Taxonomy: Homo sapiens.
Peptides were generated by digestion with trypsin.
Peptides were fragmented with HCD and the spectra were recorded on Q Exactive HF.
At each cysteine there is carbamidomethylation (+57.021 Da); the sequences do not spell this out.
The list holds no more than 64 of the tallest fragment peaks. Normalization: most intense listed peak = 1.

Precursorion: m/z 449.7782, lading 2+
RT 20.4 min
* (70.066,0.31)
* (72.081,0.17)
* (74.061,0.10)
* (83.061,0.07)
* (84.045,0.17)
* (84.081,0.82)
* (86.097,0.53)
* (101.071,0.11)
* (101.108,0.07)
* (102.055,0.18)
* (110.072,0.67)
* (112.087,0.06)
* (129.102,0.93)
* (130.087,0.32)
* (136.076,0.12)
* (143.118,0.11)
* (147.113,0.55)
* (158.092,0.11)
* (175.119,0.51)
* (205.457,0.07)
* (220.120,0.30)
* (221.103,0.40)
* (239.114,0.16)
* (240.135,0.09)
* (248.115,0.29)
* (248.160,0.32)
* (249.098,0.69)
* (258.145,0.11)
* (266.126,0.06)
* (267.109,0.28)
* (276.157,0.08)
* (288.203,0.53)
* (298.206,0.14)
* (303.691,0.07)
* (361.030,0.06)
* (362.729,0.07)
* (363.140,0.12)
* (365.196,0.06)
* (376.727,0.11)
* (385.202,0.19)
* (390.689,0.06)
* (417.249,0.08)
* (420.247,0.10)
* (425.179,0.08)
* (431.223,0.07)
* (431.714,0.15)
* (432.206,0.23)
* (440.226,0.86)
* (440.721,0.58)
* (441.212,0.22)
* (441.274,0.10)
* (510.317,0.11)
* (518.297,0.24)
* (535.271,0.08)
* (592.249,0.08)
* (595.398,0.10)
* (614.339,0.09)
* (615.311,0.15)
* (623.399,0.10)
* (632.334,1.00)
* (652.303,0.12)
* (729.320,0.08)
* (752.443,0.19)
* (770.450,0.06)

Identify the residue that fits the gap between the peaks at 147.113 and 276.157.
A difference of 129.044 is observed; it matches glutamate (E), residue mass 129.043.

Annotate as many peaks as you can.
ion	m/z
y1 +K	147.11
y2 +E	276.16
b4	510.32
b5 +L	623.40
b6 +E	752.44
b6++	376.73
y1-H2O	129.10
y1-NH3	130.09
y2-H2O	258.15
b5-NH3++	303.69
imm P	70.07
imm E-H2O	84.05
imm K-NH3	84.08
imm L/I	86.10
imm Q	101.07
imm K	101.11
imm E	102.06
imm R-NH3	112.09

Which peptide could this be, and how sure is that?
RKPQLEK - 90%

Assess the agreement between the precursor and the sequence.
The calculated m/z equals 449.7771; accordingly, the error equals +2.5 ppm.

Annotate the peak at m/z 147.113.
The peak at m/z 147.113 comes from y1, that is, the last residue (K), charge 1+.

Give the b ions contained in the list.
b4, b5 and b6.